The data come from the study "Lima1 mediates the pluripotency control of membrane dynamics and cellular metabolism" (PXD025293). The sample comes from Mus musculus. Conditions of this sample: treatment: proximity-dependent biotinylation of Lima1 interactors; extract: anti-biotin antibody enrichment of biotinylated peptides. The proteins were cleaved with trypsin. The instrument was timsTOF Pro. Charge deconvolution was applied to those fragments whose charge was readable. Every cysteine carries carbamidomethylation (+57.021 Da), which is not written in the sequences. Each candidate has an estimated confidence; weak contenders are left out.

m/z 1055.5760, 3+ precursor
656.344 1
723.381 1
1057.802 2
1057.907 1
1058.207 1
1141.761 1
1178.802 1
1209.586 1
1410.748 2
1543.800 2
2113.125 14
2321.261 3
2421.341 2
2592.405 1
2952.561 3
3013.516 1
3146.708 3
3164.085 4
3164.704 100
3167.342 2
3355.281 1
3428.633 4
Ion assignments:
2321.261,y20
2592.405,y23 +TAV
2952.561,y26 +CSL
656.344,b6-H2O
3164.704,precursor
Leading candidate: VLCSLTAVFVSHLHADHHTGLLNILLQR [uncertain]
Observed mass: 3163.706 Da